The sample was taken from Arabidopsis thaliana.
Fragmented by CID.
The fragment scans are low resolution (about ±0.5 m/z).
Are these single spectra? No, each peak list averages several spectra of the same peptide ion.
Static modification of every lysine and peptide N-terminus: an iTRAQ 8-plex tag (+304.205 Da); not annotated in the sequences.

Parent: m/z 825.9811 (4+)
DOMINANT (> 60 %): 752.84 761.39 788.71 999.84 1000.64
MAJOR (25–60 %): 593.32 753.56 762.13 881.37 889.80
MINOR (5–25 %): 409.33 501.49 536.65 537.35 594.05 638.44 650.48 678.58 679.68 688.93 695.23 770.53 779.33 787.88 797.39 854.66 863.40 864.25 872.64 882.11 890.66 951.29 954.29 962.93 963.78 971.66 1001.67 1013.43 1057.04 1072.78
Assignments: 409.33 = y4++ | 537.35 = a2+ | 650.48 = a3+ | 678.58 = b3+ | 752.84 = y11++ | 788.71 = y12++ | 854.66 = b14-H2O++ | 863.40 = b14++ | 881.37 = y14++ | 999.84 = b17++ | 1013.43 = y16++
Match: FLILGGGSLLTYVSAN[+0.9840]STGDVLPIKR (confidence 90%)
Mods: deamidation on N16 | Calculated monoisotopic mass: 3299.8954 Da | Backbone bonds with an ion: 7 of 25 | From protein: Photosystem I reaction center subunit VI-2, chloroplastic (PSAH2, Q9SUI6) | Protein positions: 106-131